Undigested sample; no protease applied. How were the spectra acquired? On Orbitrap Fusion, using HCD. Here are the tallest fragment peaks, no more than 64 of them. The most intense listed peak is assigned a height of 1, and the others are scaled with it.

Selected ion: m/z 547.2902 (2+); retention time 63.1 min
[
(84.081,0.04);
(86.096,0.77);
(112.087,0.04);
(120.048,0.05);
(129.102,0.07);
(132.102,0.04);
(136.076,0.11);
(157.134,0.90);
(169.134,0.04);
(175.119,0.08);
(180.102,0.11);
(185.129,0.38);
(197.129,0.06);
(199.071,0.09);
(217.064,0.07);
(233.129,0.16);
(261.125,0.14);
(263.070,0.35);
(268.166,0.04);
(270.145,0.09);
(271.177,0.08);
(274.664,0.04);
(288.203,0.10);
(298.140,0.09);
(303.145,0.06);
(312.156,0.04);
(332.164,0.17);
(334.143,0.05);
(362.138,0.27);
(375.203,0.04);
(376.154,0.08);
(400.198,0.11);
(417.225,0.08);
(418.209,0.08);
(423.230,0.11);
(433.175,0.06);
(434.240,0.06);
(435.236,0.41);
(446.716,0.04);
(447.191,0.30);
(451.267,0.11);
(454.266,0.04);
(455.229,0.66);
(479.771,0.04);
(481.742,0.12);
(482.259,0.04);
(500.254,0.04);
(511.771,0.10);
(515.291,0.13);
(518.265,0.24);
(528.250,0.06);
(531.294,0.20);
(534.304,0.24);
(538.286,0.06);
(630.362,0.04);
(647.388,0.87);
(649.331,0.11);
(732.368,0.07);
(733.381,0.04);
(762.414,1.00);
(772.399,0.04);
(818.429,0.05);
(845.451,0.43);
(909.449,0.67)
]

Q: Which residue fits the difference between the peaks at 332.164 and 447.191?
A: The distance between the peaks is 115.027, which fits the residue mass of aspartate (D), 115.027.

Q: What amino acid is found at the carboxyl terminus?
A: Leucine or isoleucine (L/I).

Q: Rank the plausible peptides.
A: {"ALM[Oxidation]DVPYRL": "almost certain, 99%"}

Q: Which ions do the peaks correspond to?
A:
132.10: y1
288.20: y2
451.27: y3
274.66: y4^2+
647.39: y5
762.41: y6
909.45: y7
455.23: y7^2+
511.77: y8^2+
185.13: b2
332.16: b3
447.19: b4
481.74: b8^2+
271.18: y2-NH3
434.24: y3-NH3
531.29: y4-NH3
630.36: y5-NH3
845.45: y7-CH4SO
423.23: y7-CH4SO^2+
446.72: y7-NH3^2+
479.77: y8-CH4SO^2+
268.17: b3-CH4SO
482.26: b5-CH4SO
528.25: b5-H2O
157.13: a2
515.29: precursor-CH4SO^2+
538.29: precursor-H2O^2+
169.13: int VP-CO
197.13: int VP
261.13: int LM[Oxidation]
263.07: int M[Oxidation]D
312.16: int DVP
362.14: int M[Oxidation]DV
376.15: int LM[Oxidation]D
417.23: int PYR
86.10: imm(L/I)
112.09: imm(R-NH3)
136.08: imm(Y)

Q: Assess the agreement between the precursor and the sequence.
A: +1.9 ppm, based on a calculated m/z of 547.2892.

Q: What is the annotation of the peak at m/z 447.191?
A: It is b4 at m/z 447.191: the first 4 residues (ALMD), charge 1+.

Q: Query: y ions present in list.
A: y1, y2, y3, y4, y5, y6, y7 and y8.

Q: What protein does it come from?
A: Glycogen debranching enzyme (AGL, P35573), residues 1062 to 1070.